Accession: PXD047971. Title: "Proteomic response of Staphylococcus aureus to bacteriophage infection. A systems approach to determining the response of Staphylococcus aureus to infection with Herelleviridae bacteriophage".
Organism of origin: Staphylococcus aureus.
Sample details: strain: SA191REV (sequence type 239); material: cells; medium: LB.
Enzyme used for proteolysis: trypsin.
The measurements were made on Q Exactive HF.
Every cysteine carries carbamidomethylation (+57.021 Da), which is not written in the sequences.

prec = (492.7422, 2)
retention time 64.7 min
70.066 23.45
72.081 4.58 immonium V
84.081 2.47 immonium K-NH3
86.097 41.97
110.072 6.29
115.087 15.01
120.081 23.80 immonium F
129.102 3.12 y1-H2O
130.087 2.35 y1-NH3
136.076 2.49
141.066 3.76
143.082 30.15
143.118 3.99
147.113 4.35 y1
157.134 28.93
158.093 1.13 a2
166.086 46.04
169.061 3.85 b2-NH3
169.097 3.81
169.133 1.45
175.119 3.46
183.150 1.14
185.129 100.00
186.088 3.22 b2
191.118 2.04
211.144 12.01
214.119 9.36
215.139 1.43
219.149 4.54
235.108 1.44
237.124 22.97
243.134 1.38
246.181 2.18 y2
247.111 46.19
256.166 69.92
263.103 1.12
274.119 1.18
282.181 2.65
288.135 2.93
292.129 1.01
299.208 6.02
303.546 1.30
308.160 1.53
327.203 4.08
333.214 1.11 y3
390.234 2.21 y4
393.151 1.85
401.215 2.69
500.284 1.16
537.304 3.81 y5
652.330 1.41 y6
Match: ANFDFGSVK, 90%
Elemental formula: C45H65N11O14; Calculated mass: 983.4712 Da; Protein match: UPF0173 metal-dependent hydrolase SAV1707 (SAV1707, P67325); Protein positions: 96-104; Residues the ladder does not order: A1-N2